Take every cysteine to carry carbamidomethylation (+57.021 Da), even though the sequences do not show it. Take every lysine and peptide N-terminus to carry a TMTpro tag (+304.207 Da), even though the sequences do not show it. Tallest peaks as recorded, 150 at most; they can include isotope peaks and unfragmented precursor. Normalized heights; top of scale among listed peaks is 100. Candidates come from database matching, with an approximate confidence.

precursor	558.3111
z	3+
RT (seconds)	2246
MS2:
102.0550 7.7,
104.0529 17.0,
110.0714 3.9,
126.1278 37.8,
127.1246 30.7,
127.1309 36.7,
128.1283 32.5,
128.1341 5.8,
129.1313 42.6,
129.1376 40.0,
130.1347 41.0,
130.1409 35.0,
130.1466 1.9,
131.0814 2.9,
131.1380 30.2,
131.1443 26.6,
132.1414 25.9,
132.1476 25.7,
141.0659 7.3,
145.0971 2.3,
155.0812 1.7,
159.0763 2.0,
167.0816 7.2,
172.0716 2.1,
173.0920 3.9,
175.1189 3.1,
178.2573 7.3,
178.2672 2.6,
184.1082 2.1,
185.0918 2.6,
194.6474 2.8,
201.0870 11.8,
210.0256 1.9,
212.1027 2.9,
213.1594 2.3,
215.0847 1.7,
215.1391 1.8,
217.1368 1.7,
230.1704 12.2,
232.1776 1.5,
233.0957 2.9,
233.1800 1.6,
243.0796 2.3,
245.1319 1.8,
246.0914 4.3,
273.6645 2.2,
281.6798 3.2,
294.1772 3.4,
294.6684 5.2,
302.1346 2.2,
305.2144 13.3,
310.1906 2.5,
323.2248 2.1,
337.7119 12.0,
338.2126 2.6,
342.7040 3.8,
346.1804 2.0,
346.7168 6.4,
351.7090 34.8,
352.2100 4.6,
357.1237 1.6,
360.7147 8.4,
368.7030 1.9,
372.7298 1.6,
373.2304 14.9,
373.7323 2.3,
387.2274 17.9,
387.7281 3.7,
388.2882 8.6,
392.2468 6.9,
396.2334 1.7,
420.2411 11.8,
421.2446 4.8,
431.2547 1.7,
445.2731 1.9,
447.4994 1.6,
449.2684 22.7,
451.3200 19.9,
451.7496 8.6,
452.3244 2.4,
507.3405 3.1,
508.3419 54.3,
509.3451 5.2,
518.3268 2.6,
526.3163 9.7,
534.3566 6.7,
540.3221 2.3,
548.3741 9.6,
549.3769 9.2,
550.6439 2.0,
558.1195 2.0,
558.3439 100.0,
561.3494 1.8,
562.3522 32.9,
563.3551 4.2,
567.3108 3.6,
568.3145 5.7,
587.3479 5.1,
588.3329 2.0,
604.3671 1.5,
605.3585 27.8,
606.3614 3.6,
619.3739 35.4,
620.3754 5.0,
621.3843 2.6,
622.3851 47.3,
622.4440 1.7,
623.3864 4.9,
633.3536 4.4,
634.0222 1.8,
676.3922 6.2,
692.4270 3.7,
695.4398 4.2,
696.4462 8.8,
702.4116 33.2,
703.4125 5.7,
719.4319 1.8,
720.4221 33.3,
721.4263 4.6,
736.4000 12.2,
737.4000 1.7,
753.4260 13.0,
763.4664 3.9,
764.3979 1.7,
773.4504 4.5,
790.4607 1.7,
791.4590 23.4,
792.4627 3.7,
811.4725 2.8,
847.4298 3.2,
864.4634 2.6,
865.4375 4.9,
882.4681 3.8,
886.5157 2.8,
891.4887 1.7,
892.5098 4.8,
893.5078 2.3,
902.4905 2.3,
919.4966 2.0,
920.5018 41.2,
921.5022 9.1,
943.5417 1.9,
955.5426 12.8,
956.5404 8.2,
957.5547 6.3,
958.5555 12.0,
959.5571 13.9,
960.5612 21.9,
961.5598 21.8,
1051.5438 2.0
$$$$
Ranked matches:
* SGLGTAEMNGK (99%)
Modifications: only the fixed ones | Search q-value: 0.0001 | Taxon: Mus musculus | Measured neutral mass: 1671.911 Da | Order taken from the database: none
Interpreted peaks: 451.3200 is y1 | 508.3419 is y2 | 622.3851 is y3 | 753.4260 is y4 | 882.4681 is y5 | 392.2468 is b1 | 449.2684 is b2 | 562.3522 is b3 | 619.3739 is b4 | 720.4221 is b5 | 791.4590 is b6 | 920.5018 is b7 | 1051.5438 is b8 | 605.3585 is y3-NH3 | 736.4000 is y4-NH3 | 368.7030 is y4-NH3^2+ | 864.4634 is y5-H2O | 865.4375 is y5-NH3 | 431.2547 is b2-H2O | 702.4116 is b5-H2O | 773.4504 is b6-H2O | 902.4905 is b7-H2O | 534.3566 is a3 | 692.4270 is a5 | 763.4664 is a6 | 892.5098 is a7 | 131.0814 is internal GT-CO | 141.0659 is internal GT-H2O | 145.0971 is internal TA-CO | 155.0812 is internal TA-H2O | 159.0763 is internal GT | 172.0716 is internal NG | 173.0920 is internal TA | 201.0870 is internal AE | 246.0914 is internal MN | 302.1346 is internal TAE | 102.0550 is imm(E) | 104.0529 is imm(M) | 305.2144 is whole tag | 126.1278 is reporter | 127.1246 is reporter | 127.1309 is reporter | 128.1283 is reporter | 128.1341 is reporter | 129.1313 is reporter | 129.1376 is reporter | 130.1347 is reporter | 130.1409 is reporter | 130.1466 is reporter | 131.1380 is reporter | 131.1443 is reporter | 132.1414 is reporter | 132.1476 is reporter | 452.3244 is y1 M+1 | 509.3451 is y2 M+1 | 563.3551 is b3 M+1 | 606.3614 is y3-NH3 M+1 | 620.3754 is b4 M+1 | 621.3843 is b4 M+2 | 623.3864 is y3 M+1 | 703.4125 is b5-H2O M+1 | 721.4263 is b5 M+1 | 737.4000 is y4-NH3 M+1 | 792.4627 is b6 M+1 | 893.5078 is a7 M+1 | 921.5022 is b7 M+1

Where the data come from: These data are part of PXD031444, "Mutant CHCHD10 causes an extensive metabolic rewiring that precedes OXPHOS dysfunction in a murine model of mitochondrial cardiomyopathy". The sample was obtained from Mus musculus. Sample conditions: material: heart. The peptides result from digestion with trypsin. Fragmentation was carried out by HCD, with Orbitrap Fusion Lumos as the instrument.